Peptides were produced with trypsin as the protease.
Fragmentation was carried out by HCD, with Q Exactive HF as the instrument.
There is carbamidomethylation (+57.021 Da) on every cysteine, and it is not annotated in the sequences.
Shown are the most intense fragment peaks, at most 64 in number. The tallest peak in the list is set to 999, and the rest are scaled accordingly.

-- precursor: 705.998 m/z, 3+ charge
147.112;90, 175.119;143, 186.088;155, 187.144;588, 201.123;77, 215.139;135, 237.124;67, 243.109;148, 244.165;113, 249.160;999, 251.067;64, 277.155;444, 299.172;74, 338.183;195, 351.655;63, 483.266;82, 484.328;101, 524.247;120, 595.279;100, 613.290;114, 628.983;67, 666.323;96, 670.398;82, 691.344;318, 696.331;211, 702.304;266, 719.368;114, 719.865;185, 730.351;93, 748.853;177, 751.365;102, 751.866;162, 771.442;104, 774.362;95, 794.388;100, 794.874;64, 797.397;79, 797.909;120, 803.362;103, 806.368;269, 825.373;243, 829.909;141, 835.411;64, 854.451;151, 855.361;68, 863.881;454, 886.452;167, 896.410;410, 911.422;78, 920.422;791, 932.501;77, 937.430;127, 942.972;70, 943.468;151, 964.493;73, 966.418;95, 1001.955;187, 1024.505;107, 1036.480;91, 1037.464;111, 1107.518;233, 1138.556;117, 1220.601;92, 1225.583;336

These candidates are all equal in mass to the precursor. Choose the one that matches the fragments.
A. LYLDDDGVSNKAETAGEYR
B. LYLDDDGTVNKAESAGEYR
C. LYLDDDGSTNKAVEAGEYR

A. Looking at matched b and y ions, we get 18 for A, 12 for B and 12 for C.

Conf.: near certain
Fragment annotation:
a2	249.160
y17^2	920.422
y16^2	863.881
b2	277.155
y8	896.410
y11	1225.583
y13^2	691.344
y15^2	806.368
y7	825.373
y6	696.331
y2	338.183
y18^2	1001.955
y14^2	748.853
y1	175.119
y4	524.247
y10	1138.556
y11^2	613.290
y9	1024.505
y5	595.279
y17-18^2	911.422
y16-17^2	855.361